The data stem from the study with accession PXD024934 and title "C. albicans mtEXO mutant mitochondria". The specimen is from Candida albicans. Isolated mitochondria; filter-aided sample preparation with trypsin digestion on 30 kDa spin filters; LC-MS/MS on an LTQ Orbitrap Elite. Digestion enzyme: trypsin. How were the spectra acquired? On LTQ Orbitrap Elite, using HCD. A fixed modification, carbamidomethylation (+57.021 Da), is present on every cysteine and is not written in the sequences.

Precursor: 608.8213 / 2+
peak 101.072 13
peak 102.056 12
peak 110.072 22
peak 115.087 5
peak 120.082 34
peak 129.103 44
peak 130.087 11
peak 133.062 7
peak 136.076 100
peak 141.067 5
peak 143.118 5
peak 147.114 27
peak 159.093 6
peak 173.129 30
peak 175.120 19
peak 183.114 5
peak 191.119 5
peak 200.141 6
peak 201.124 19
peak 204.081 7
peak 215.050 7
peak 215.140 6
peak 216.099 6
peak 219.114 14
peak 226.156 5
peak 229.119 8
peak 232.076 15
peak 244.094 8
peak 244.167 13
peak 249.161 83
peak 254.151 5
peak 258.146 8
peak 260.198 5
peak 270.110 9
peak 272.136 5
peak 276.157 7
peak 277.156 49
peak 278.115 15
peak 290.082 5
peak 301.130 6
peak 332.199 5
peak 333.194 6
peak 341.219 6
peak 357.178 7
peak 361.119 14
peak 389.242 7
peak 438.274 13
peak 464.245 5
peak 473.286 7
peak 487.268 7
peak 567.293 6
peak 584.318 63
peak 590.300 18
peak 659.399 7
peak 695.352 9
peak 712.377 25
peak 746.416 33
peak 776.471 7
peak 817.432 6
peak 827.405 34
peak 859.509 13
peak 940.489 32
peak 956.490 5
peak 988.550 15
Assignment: LYIDQPGGPTR (very high, 99%)
Mods: none; Error: +2.7 ppm; Intensity explained: 48%; Cleavages seen: 6 of 10; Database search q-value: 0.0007; Organism: Candida albicans; Residues whose order the peaks leave open: L1-Y2, G7-T10
Fragment assignments: {"Y immonium": 136.08, "a2": 249.16, "y6": 584.32, "b2": 277.16, "y8": 827.41, "y9": 940.49, "y7": 712.38, "y1": 175.12, "int ID-CO": 201.12, "Q immonium": 101.07, "y7-NH3": 695.35, "int ID": 229.12, "int DQ": 244.09, "int IDQ": 357.18, "y5": 487.27, "y6-NH3": 567.29, "int DQ-CO": 216.10}